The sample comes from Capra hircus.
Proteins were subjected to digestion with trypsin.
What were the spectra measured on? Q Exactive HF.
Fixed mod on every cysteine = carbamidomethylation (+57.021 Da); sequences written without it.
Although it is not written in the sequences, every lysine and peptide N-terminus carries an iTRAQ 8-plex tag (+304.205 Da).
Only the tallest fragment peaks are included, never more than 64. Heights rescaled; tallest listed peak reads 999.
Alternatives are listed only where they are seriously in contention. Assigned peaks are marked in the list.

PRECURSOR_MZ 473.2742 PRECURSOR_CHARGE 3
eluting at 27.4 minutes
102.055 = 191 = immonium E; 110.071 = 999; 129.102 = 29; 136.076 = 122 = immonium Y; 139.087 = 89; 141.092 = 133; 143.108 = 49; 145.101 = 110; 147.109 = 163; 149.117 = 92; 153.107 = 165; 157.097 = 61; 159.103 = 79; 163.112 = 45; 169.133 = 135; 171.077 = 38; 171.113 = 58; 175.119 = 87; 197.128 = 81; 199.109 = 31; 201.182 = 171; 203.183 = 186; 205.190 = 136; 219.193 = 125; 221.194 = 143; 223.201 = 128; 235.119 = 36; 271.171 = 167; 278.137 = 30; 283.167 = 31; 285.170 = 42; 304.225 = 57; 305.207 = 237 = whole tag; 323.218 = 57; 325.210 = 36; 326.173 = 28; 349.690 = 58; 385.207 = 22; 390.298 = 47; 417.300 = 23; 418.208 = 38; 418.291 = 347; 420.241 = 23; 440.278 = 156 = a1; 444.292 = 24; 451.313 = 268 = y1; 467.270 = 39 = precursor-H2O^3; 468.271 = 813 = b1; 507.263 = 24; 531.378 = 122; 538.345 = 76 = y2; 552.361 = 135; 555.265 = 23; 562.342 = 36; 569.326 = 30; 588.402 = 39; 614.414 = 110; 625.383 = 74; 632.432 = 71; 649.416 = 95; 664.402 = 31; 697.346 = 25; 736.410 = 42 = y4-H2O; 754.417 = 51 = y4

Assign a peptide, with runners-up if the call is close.
  YPVESSK (0.99)

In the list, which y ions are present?
y1, y2 and y4.

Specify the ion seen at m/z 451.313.
m/z 451.313 = y1; the last residue (K), charge 1+.

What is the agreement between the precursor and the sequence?
We calculate m/z 473.2764, so the error is -4.7 ppm.

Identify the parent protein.
Proteasome adapter and scaffold protein ECM29 (A0A8C2PDP0), residues 144 to 150 (other genes whose proteins hold it: 1).